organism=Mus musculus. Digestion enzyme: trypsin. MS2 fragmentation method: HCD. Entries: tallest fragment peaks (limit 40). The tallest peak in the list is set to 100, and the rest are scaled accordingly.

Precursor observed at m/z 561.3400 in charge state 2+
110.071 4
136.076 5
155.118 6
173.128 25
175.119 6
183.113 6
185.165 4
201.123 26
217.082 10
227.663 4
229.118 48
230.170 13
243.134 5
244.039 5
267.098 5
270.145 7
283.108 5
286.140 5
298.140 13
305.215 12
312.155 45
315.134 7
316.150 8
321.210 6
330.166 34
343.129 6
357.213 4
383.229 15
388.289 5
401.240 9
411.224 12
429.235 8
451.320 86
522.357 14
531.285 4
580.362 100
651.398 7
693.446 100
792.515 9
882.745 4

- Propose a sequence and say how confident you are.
  LDTVLEK[TMTpro]
Posterior probability: 98%

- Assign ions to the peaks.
  201.123 is a2, 217.082 is internal-DT, 229.118 is b2, 243.134 is internal-LE, 298.140 is internal-DTV-H2O, 305.215 is cleaved tag, 312.155 is b3-H2O, 316.150 is internal-DTV, 330.166 is b3, 401.240 is a4, 411.224 is b4-H2O, 429.235 is b4, 451.320 is y1, 580.362 is y2, 693.446 is y3, 792.515 is y4

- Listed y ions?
  y1, y2, y3 and y4.